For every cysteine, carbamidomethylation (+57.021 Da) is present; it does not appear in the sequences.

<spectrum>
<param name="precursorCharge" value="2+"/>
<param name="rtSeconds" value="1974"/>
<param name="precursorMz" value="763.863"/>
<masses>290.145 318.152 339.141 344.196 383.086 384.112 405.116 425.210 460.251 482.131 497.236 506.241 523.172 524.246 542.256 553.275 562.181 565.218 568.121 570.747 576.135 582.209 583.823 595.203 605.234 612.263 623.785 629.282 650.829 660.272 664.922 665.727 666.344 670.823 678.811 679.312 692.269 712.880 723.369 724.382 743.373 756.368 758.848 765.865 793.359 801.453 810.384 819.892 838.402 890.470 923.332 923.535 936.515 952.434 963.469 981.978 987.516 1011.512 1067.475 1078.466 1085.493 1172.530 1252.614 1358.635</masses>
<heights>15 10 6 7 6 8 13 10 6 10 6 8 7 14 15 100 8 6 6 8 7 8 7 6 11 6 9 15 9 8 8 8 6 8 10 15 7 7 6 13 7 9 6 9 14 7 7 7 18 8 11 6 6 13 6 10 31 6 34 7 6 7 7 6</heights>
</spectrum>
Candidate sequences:
  AVVW[Trp->Kynurenin]DNDGLGASYR | probable, 90%
PTMs: oxidation to kynurenine on W4 | Theoretical neutral mass: 1525.7161 Da | Intensity explained: 36% | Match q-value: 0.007 | Protein's organism: Caulobacter vibrioides | Residues the ladder does not order: A1-V2, G10-A11, S12-R14
Peak labels:
y3	425.210
b4	460.251
y5	553.275
y11^2	629.282
y6	666.344
y12^2	678.811
y12^2 13C	679.312
y7	723.369
y8	838.402
y9	952.434
y10	1067.475
b11-17	1085.493
b12-17	1172.530

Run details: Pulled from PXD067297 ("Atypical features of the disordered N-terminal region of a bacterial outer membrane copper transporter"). This sample is of Caulobacter vibrioides NA1000 origin. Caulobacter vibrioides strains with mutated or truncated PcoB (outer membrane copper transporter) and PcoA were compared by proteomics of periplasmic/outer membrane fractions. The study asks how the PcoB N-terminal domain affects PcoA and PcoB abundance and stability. The sample was digested using trypsin. Instrument: timsTOF Pro.